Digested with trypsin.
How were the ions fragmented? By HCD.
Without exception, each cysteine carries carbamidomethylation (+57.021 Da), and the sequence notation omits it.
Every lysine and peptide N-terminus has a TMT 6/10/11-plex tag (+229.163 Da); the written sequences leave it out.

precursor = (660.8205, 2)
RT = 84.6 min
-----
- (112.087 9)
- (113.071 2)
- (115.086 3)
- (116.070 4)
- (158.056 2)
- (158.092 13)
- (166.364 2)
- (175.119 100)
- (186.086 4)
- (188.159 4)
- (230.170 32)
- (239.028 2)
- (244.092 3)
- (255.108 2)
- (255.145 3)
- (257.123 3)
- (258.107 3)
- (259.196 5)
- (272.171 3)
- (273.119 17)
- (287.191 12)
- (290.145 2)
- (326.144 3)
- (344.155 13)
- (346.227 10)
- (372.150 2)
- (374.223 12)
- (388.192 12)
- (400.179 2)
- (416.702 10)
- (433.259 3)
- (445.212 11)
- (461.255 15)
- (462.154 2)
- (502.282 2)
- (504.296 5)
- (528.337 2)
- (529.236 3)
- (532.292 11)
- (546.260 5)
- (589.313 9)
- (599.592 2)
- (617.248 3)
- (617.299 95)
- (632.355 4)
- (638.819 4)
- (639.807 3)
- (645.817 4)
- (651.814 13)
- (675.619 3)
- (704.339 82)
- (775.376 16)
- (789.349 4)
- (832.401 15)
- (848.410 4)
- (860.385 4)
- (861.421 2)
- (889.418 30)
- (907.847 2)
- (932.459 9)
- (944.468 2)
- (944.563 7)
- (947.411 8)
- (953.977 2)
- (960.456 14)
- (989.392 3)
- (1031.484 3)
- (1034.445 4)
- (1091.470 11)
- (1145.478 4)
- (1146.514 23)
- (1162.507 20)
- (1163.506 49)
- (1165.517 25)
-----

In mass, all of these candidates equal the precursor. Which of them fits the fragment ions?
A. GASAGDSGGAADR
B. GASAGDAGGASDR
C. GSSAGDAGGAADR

It's C: GSSAGDAGGAADR. Looking at matched b and y ions, we get 11 for A, 7 for B and 20 for C.

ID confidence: very high
Fragment assignments: 112.087 immonium R-NH3; 158.092 y(1)-NH3; 175.119 y(1); 186.086 int(AGG); 230.170 intact tag; 244.092 int(AGD); 257.123 int(AGGA); 258.107 int(AAD); 259.196 a(1); 273.119 y(2)-NH3; 287.191 b(1); 290.145 y(2); 344.155 y(3)-NH3; 346.227 a(2); 374.223 b(2); 433.259 a(3); 461.255 b(3); 504.296 a(4); 529.236 y(6)-NH3; 532.292 b(4); 546.260 y(6); 589.313 b(5); 617.299 y(7); 651.814 precursor-H2O++; 704.339 b(6); 775.376 b(7); 789.349 y(9); 832.401 b(8); 860.385 y(10); 861.421 a(9); 889.418 b(9); 932.459 a(10); 947.411 y(11); 960.456 b(10); 1031.484 b(11); 1034.445 y(12); 1146.514 b(12)